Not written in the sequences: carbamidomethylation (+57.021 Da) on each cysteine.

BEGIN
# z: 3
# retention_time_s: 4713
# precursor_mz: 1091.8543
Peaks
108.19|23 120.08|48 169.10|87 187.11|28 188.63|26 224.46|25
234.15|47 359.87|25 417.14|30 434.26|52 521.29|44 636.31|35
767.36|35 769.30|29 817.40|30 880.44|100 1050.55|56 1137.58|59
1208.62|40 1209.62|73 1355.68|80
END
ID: TTTSEELEDMLESGNPAIFASGIIMDSSISK - highly likely
Theoretical neutral mass: 3272.5316 Da | Precursor error: +2.9 ppm | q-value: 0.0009 | Stretches of unproven order: T1-I18, G22-I23, S28-I29, S30-K31
Fragment annotation: y2+ at 234.15 | y4+ at 434.26 | y5+ at 521.29 | y6+ at 636.31 | y7+ at 767.36 | y8+ at 880.44 | y10+ at 1050.55 | y11+ at 1137.58 | y12+ at 1208.62 | y13+ at 1355.68 | int. PA at 169.10 | imm F at 120.08

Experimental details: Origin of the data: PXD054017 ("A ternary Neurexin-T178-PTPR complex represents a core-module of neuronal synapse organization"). Species in the dataset: Mus musculus and Rattus norvegicus. Digestion protease: trypsin.